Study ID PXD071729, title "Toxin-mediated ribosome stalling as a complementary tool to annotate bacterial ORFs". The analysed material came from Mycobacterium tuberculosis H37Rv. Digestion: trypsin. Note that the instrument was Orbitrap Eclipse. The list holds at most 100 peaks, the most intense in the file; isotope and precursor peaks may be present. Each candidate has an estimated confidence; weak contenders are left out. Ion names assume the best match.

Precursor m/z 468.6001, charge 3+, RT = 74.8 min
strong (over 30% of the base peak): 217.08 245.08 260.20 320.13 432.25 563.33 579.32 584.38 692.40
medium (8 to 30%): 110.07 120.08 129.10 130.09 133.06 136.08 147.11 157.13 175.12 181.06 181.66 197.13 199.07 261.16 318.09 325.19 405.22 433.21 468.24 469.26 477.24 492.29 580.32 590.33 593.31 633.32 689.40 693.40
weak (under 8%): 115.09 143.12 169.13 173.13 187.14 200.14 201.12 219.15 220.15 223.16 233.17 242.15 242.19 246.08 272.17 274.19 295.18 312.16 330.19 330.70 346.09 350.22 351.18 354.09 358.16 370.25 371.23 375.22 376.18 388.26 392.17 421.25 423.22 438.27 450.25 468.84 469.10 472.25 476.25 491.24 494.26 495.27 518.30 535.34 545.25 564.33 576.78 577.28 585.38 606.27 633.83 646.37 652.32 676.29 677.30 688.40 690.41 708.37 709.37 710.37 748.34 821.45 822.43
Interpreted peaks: y1 147.11 | y2 260.20 | y3 388.26 | y5 584.38 | b3 350.22 | b5 492.29 | b6 563.33 | b7++ 330.70 | y1-H2O 129.10 | y1-NH3 130.09 | y2-H2O 242.19 | y3-H2O 370.25 | y3-NH3 371.23 | a6 535.34 | H immonium 110.07 | b6 isotope 564.33 | y5 isotope 585.38
What it could be:
1. VIHAAAPC(+57.02)PVQIK, 99%
Modified residues: carbamidomethylation on C8
Formula: C63H106N18O16S
Theoretical neutral mass: 1402.7755 Da
Error: +2.1 ppm
Matched intensity: 20%
Cleavages seen: 8 of 12
Neutral mass: 1402.778 Da
Probably co-isolated: DEIFGDLK (2+, m/z 468.74): b2 245.08 | b3 358.16 | y3 375.22 | y4 432.25 | y5 579.32 | y6 692.40 | y7 821.45